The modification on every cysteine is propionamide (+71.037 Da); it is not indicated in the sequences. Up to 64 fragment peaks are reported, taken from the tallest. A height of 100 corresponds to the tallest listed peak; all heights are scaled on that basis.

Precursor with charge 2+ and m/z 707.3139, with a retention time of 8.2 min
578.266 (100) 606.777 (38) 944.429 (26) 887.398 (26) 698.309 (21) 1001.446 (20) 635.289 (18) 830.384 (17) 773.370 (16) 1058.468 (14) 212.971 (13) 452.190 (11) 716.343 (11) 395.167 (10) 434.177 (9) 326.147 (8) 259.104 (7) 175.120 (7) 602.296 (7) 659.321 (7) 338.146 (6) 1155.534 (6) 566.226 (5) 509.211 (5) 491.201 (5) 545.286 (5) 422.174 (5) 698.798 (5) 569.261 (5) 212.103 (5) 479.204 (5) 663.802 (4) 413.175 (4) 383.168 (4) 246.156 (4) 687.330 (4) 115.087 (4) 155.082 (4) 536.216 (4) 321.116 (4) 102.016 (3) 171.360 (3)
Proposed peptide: SGGGPGGGGGGGGGGGGGAAR
Confidence: 99%
Precursor error: -0.6 ppm
Share of listed intensity explained: 87%
Bond coverage: 16 of 20
Measured neutral mass: 1412.613 Da
Residues the ladder does not order: G15-A19
Peaks accounted for: 175.12 y1 | 246.16 y2 | 545.29 y7 | 602.30 y8 | 659.32 y9 | 716.34 y10 | 773.37 y11 | 830.38 y12 | 887.40 y13 | 944.43 y14 | 1001.45 y15 | 1058.47 y16 | 1155.53 y17 | 578.27 y17(2+) | 606.78 y18(2+) | 635.29 y19(2+) | 663.80 y20(2+) | 259.10 b4 | 413.18 b6 | 338.15 b5-H2O | 395.17 b6-H2O | 452.19 b7-H2O | 509.21 b8-H2O | 566.23 b9-H2O | 698.31 parent-H2O(2+) | 698.80 parent-NH3(2+) | 155.08 int(GP) | 212.10 int(GGP) | 326.15 int(PGGGG) | 383.17 int(PGGGGG)

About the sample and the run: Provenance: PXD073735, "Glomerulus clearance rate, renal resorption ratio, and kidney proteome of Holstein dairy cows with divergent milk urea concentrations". The biological material was derived from Bos taurus. Recorded for this sample: strain: German Holstein; material: kidney cortex and medulla; medium: total mixed ration, 15% crude protein. Digestion: trypsin. The data come from Q Exactive HF.